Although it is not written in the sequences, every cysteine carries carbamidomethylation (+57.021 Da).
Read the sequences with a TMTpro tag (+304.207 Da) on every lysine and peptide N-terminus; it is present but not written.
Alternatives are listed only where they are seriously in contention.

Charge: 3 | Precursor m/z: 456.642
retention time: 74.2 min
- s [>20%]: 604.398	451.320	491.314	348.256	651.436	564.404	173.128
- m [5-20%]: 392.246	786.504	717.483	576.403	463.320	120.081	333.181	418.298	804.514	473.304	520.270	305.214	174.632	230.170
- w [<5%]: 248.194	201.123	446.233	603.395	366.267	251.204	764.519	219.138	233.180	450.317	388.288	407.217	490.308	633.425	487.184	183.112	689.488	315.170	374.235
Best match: SVLISLK
Assignment confidence: highly likely, 85%
Lower-ranked matches: SVIISIK [less likely, 15%]
The sequence fits with Ile and with Leu.
Modified residues: only the fixed ones
Theoretical neutral mass: 1366.9045 Da
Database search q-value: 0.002
Measured neutral mass: 1366.904 Da
Order taken from the database: none
Peak identities under the best match:
b3 604.398
y1 451.320
b2 491.314
y3 651.436
y2 564.404
int IS-28 173.128
b1 392.246
b5-18 786.504
b4 717.483
a3 576.403
a2 463.320
b5 804.514
b2-18 473.304
whole tag 305.214
int IS 201.123
y4 764.519
y3-18 633.425
int IS-18 183.112
a4 689.488

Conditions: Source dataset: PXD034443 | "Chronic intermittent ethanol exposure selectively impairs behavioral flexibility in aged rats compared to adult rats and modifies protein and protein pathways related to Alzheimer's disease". The sample was taken from Rattus norvegicus. Sample conditions: material: hippocampus; time: aged (70 weeks old at start); tmt mix: ethanol gavage and water gavage rats; fraction: 23. The digestion used trypsin. Instrument for these spectra: Q Exactive HF.